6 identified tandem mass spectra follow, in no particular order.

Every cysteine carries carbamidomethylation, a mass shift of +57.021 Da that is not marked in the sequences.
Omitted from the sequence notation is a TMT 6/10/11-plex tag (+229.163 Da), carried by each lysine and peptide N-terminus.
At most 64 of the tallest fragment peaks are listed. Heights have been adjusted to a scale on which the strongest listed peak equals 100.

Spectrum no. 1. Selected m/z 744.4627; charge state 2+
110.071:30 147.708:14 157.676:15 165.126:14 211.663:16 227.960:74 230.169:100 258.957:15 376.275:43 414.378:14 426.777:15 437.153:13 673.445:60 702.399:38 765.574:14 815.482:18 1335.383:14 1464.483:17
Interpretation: ALSNSIPSLK 90%
Chemical formula: C61[13C]8H120N14[15N]2O19; Monoisotopic mass: 1486.9125 Da; Share of listed intensity explained: 50%; Species: Drosophila melanogaster
Peaks accounted for:
110.071 30 unassigned
147.708 14 unassigned
157.676 15 unassigned
165.126 14 unassigned
211.663 16 unassigned
227.960 74 unassigned
230.169 100 intact tag
258.957 15 unassigned
376.275 43 y1
414.378 14 unassigned
426.777 15 unassigned
437.153 13 unassigned
673.445 60 y4
702.399 38 b5
765.574 14 unassigned
815.482 18 b6
1335.383 14 unassigned
1464.483 17 unassigned

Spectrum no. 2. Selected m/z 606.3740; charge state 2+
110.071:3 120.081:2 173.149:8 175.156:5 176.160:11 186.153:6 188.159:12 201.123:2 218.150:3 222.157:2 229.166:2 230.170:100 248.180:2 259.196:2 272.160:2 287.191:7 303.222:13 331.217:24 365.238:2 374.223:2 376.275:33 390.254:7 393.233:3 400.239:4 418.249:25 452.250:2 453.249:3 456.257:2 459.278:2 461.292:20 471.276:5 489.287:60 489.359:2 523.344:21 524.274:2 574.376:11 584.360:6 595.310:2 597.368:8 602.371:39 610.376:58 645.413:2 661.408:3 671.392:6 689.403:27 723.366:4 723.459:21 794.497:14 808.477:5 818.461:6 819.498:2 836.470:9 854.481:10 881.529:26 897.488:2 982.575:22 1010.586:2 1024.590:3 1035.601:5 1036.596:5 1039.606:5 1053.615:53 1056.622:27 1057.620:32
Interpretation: TSAISFK 99%
Chemical formula: C50[13C]8H96N10[15N]2O15; Monoisotopic mass: 1210.7327 Da; Share of listed intensity explained: 68%; Species: Drosophila melanogaster
Peaks accounted for:
110.071 3 unassigned
120.081 2 F immonium
173.149 8 unassigned
175.156 5 unassigned
176.160 11 unassigned
186.153 6 unassigned
188.159 12 unassigned
201.123 2 internal-IS
218.150 3 unassigned
222.157 2 unassigned
229.166 2 unassigned
230.170 100 intact tag
248.180 2 unassigned
259.196 2 unassigned
272.160 2 internal-SAI
287.191 7 unassigned
303.222 13 a1
331.217 24 b1
365.238 2 unassigned
374.223 2 unassigned
376.275 33 y1
390.254 7 a2
393.233 3 unassigned
400.239 4 b2-18
418.249 25 b2
452.250 2 unassigned
453.249 3 unassigned
456.257 2 unassigned
459.278 2 unassigned
461.292 20 a3
471.276 5 b3-18
489.287 60 b3
489.359 2 unassigned
523.344 21 y2
524.274 2 unassigned
574.376 11 a4
584.360 6 b4-18
595.310 2 unassigned
597.368 8 precursor-18(2+)
602.371 39 b4
610.376 58 y3
645.413 2 unassigned
661.408 3 a5
671.392 6 b5-18
689.403 27 b5
723.366 4 unassigned
723.459 21 y4
794.497 14 y5
808.477 5 a6
818.461 6 b6-18
819.498 2 unassigned
836.470 9 b6
854.481 10 unassigned
881.529 26 y6
897.488 2 unassigned
982.575 22 unassigned
1010.586 2 unassigned
1024.590 3 unassigned
1035.601 5 unassigned
1036.596 5 unassigned
1039.606 5 unassigned
1053.615 53 unassigned
1056.622 27 unassigned
1057.620 32 unassigned

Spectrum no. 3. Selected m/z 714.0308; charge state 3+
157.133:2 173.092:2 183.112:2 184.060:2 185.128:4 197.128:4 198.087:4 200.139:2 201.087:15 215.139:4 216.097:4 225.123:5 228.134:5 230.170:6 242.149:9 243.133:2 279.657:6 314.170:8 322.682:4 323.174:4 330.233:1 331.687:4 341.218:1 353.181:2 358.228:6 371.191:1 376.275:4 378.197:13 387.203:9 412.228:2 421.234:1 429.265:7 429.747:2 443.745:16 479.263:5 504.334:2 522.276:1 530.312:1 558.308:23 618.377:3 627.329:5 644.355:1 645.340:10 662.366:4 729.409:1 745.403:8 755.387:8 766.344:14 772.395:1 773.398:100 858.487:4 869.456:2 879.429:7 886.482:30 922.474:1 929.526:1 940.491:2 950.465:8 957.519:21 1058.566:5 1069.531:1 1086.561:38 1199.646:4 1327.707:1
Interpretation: YEEDLALTDDQNQK 90%
Chemical formula: C86[13C]8H148N20[15N]2O34; Monoisotopic mass: 2139.0737 Da; Share of listed intensity explained: 10%
Peaks accounted for:
157.133 2 unassigned
173.092 2 unassigned
183.112 2 unassigned
184.060 2 unassigned
185.128 4 unassigned
197.128 4 unassigned
198.087 4 unassigned
200.139 2 unassigned
201.087 15 unassigned
215.139 4 unassigned
216.097 4 unassigned
225.123 5 unassigned
228.134 5 unassigned
230.170 6 intact tag
242.149 9 unassigned
243.133 2 unassigned
279.657 6 unassigned
314.170 8 unassigned
322.682 4 unassigned
323.174 4 unassigned
330.233 1 unassigned
331.687 4 unassigned
341.218 1 unassigned
353.181 2 unassigned
358.228 6 unassigned
371.191 1 unassigned
376.275 4 y1
378.197 13 unassigned
387.203 9 unassigned
412.228 2 unassigned
421.234 1 unassigned
429.265 7 unassigned
429.747 2 unassigned
443.745 16 unassigned
479.263 5 unassigned
504.334 2 y2
522.276 1 b2
530.312 1 unassigned
558.308 23 unassigned
618.377 3 y3
627.329 5 unassigned
644.355 1 unassigned
645.340 10 unassigned
662.366 4 unassigned
729.409 1 y4-17
745.403 8 unassigned
755.387 8 unassigned
766.344 14 b4
772.395 1 unassigned
773.398 100 unassigned
858.487 4 unassigned
869.456 2 unassigned
879.429 7 b5
886.482 30 unassigned
922.474 1 a6
929.526 1 unassigned
940.491 2 unassigned
950.465 8 b6
957.519 21 unassigned
1058.566 5 unassigned
1069.531 1 unassigned
1086.561 38 unassigned
1199.646 4 unassigned
1327.707 1 unassigned

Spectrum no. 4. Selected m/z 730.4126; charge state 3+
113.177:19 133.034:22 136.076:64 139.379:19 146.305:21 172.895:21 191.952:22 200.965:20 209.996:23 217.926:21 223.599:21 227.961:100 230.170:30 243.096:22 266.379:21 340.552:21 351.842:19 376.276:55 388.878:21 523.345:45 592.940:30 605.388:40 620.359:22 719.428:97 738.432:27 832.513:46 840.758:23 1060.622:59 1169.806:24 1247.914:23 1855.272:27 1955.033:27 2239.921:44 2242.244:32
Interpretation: YIVNIIDVYENTFK 99%
Chemical formula: C98[13C]8H163N19[15N]2O28; Monoisotopic mass: 2188.2186 Da; Share of listed intensity explained: 41%
Peaks accounted for:
113.177 19 unassigned
133.034 22 unassigned
136.076 64 Y immonium
139.379 19 unassigned
146.305 21 unassigned
172.895 21 unassigned
191.952 22 unassigned
200.965 20 unassigned
209.996 23 unassigned
217.926 21 unassigned
223.599 21 unassigned
227.961 100 unassigned
230.170 30 intact tag
243.096 22 unassigned
266.379 21 unassigned
340.552 21 unassigned
351.842 19 unassigned
376.276 55 y1
388.878 21 unassigned
523.345 45 y2
592.940 30 unassigned
605.388 40 b3
620.359 22 unassigned
719.428 97 b4
738.432 27 y4
832.513 46 b5
840.758 23 unassigned
1060.622 59 b7
1169.806 24 unassigned
1247.914 23 unassigned
1855.272 27 unassigned
1955.033 27 unassigned
2239.921 44 unassigned
2242.244 32 unassigned

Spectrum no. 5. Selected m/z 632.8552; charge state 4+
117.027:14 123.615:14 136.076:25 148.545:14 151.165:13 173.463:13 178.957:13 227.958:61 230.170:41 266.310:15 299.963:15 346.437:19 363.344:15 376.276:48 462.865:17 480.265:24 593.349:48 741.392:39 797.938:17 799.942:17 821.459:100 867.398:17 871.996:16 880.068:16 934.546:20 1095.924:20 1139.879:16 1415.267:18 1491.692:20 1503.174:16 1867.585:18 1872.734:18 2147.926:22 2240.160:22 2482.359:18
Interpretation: SYLLDLLSSIRDGPEYTK 90%
Chemical formula: C109[13C]8H188N24[15N]2O35; Monoisotopic mass: 2527.3940 Da; Share of listed intensity explained: 43%
Peaks accounted for:
117.027 14 unassigned
123.615 14 unassigned
136.076 25 Y immonium
148.545 14 unassigned
151.165 13 unassigned
173.463 13 unassigned
178.957 13 unassigned
227.958 61 unassigned
230.170 41 intact tag
266.310 15 unassigned
299.963 15 unassigned
346.437 19 unassigned
363.344 15 unassigned
376.276 48 y1
462.865 17 unassigned
480.265 24 b2
593.349 48 b3
741.392 39 y11(2+)
797.938 17 y12(2+)
799.942 17 unassigned
821.459 100 b5
867.398 17 unassigned
871.996 16 unassigned
880.068 16 unassigned
934.546 20 b6
1095.924 20 unassigned
1139.879 16 unassigned
1415.267 18 unassigned
1491.692 20 unassigned
1503.174 16 unassigned
1867.585 18 unassigned
1872.734 18 unassigned
2147.926 22 unassigned
2240.160 22 unassigned
2482.359 18 unassigned

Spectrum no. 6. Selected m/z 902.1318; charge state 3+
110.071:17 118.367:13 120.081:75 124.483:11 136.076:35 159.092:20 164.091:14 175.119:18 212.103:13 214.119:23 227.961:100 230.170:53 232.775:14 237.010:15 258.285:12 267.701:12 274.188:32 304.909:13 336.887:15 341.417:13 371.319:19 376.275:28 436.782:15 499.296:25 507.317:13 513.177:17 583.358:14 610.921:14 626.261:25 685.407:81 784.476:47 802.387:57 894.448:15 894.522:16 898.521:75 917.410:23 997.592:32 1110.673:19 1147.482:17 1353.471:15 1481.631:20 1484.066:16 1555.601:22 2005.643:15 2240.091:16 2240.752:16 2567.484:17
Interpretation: IVENVNVIIATYNDDGGPMGEVR 90%
Chemical formula: C114[13C]4H191N30[15N]O39S; Monoisotopic mass: 2703.3741 Da; Share of listed intensity explained: 42%; Species: Drosophila melanogaster
Peaks accounted for:
110.071 17 unassigned
118.367 13 unassigned
120.081 75 unassigned
124.483 11 unassigned
136.076 35 Y immonium
159.092 20 unassigned
164.091 14 unassigned
175.119 18 y1
212.103 13 internal-GGP
214.119 23 unassigned
227.961 100 unassigned
230.170 53 intact tag
232.775 14 unassigned
237.010 15 unassigned
258.285 12 unassigned
267.701 12 unassigned
274.188 32 y2
304.909 13 unassigned
336.887 15 unassigned
341.417 13 unassigned
371.319 19 unassigned
376.275 28 unassigned
436.782 15 unassigned
499.296 25 unassigned
507.317 13 unassigned
513.177 17 unassigned
583.358 14 unassigned
610.921 14 unassigned
626.261 25 unassigned
685.407 81 b4
784.476 47 b5
802.387 57 y8
894.448 15 unassigned
894.522 16 unassigned
898.521 75 b6
917.410 23 y9
997.592 32 b7
1110.673 19 b8
1147.482 17 unassigned
1353.471 15 unassigned
1481.631 20 y14
1484.066 16 unassigned
1555.601 22 unassigned
2005.643 15 unassigned
2240.091 16 unassigned
2240.752 16 unassigned
2567.484 17 unassigned

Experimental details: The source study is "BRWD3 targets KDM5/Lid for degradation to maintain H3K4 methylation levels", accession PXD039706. Species of origin: Drosophila melanogaster. Sample conditions: material: embryos; time: 18-24 h after egg laying; extract: anti-HA immunoprecipitation; mixed conditions: BRWD3-HA IP and Oregon-R control IP, 3 replicates each. Digestion of the proteins employed trypsin. Instrument: Orbitrap Fusion (fragmentation by HCD).